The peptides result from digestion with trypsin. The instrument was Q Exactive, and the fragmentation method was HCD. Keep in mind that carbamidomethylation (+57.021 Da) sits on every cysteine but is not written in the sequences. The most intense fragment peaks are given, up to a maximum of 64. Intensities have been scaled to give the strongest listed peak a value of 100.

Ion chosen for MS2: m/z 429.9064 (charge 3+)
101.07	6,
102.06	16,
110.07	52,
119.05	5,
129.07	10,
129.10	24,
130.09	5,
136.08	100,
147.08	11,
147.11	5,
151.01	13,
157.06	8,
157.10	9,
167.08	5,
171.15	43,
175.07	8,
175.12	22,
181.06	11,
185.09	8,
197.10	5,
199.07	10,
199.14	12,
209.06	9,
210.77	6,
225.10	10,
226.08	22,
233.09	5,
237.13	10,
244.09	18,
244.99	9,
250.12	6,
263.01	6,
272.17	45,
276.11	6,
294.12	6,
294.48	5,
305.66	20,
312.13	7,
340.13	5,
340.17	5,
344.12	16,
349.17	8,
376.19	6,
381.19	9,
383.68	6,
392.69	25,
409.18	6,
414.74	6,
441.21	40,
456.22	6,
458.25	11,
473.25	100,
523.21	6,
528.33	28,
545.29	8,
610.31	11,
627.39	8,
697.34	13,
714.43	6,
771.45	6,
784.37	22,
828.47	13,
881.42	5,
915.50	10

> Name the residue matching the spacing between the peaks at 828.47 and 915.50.
The peaks are 87.03 apart, matching serine (S) with residue mass 87.03.

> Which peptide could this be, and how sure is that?
VVSSSGGSVGAKPR
Probability: 0.99

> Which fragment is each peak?
175.12 → y1
272.17 → y2
528.33 → y5
627.39 → y6
714.43 → y7
771.45 → y8
828.47 → y9
414.74 → y9^2
915.50 → y10
458.25 → y10^2
545.29 → y12^2
199.14 → b2
171.15 → a2
Further peaks fit a co-eluting peptide: ENYPSSHPNSR (3+), giving b2 244.09, y3 376.19, y4 473.25, y5 610.31, y6 697.34, y7 784.37, y8 881.42